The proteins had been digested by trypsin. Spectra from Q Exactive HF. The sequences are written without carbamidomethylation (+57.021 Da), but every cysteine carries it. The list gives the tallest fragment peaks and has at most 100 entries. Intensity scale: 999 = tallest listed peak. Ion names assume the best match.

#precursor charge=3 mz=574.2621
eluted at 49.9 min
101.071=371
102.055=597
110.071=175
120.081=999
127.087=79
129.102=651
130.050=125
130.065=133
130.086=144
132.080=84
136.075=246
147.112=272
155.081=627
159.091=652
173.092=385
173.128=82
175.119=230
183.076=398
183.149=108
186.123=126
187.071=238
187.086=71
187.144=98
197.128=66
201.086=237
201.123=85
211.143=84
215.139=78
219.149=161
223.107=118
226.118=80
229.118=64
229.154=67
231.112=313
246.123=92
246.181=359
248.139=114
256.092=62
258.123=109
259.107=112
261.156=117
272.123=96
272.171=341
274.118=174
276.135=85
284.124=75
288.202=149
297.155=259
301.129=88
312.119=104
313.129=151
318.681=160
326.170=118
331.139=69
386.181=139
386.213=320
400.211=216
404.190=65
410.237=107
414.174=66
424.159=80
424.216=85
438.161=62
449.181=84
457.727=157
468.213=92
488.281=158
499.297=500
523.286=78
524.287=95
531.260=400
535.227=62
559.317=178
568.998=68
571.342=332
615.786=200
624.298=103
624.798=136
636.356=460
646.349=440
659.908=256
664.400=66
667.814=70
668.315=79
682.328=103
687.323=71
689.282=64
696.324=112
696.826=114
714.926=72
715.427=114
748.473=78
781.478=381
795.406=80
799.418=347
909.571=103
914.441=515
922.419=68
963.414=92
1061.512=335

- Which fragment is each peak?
  102.055 [a1], 110.071 [imm. H], 120.081 [imm. F], 136.075 [imm. Y], 159.091 [imm. W], 173.092 [a2], 175.119 [y1], 183.076 [b2-H2O], 187.071 [internal EG], 201.086 [b2], 246.123 [internal SW-CO], 272.171 [y2], 274.118 [internal SW], 301.129 [internal YH], 312.119 [b3-H2O], 313.129 [internal GSW-H2O], 318.681 [y5²⁺], 331.139 [internal GSW], 386.213 [y3], 400.211 [y6²⁺], 449.181 [internal WFD], 457.727 [y7²⁺], 499.297 [y4], 531.260 [y8²⁺], 615.786 [y9-NH3²⁺], 624.298 [y9²⁺], 624.798 [y9²⁺ isotope], 636.356 [y5], 667.814 [y10²⁺], 668.315 [y10²⁺ isotope], 687.323 [y11-H2O²⁺], 696.324 [y11²⁺], 696.826 [y11²⁺ isotope], 799.418 [y6], 914.441 [y7], 1061.512 [y8]

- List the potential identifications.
  - EAEGSWFDYHLNPR 99%

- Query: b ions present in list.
  b2.